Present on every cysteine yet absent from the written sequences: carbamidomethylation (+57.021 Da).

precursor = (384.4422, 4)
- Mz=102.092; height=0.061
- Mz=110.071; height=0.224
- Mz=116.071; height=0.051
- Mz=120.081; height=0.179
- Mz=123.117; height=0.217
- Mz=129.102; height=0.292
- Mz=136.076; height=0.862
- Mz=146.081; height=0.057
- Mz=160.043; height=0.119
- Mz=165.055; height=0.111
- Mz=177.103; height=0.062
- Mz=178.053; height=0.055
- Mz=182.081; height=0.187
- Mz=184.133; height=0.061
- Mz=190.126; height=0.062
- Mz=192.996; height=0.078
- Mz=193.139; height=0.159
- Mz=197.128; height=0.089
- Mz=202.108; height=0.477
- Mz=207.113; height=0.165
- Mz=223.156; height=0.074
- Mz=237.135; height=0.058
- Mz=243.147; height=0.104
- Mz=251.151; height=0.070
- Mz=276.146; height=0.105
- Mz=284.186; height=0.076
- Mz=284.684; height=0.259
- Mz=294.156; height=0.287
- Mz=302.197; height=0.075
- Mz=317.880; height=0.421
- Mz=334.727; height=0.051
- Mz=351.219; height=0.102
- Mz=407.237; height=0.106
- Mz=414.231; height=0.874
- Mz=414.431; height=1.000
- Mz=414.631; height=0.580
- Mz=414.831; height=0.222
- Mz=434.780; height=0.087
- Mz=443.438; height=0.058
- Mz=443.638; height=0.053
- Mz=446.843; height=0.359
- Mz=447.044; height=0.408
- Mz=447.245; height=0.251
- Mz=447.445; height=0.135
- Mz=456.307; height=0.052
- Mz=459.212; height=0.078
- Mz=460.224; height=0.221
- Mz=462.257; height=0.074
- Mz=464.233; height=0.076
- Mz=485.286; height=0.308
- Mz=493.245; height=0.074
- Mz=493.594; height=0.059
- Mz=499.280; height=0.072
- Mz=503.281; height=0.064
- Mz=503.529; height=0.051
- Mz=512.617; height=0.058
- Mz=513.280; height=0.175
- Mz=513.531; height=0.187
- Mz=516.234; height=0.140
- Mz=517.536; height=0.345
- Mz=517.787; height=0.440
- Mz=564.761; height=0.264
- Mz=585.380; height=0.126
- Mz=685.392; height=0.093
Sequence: GVHIPNCDKKGFY (confidence 99%)
Modifications: only the fixed ones | Chemical formula: C69H103N19O19S | Calculated mass: 1533.7398 Da | Share of listed intensity explained: 24% | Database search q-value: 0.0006 | Protein match: Insulin-like growth factor-binding protein 3 (IGFBP3, P17936) | Residues: 234-246 | Observed mass: 1533.740 Da | Residues whose order the peaks leave open: C7-F12
Fragment assignments: 110.071 (immonium H), 120.081 (immonium F), 129.102 (a2), 136.076 (immonium Y), 182.081 (y1), 276.146 (b3-H2O), 294.156 (b3), 407.237 (b4), 459.212 (y7++), 460.224 (y11+++), 493.245 (y12+++), 516.234 (y8++), 564.761 (y9++)

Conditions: Biological source: Homo sapiens. Human ileum-derived organoids with doxycycline-inducible NEUROG3 were differentiated into enteroendocrine cells to study prohormone processing. CRISPR-Cas9 knockouts of hormone-processing proteases (PCSK1, PCSK2, PCSK1/PCSK2, CPE, CPB1 and others) were compared with parental and wild-type sibling clones by peptidomics of intracellular lysates and stimulated secretomes, in technical triplicates. Sample details: genotype: CPE knockout. Which protease was used? None; the peptides were measured undigested. Source instrument: Orbitrap Exploris 480.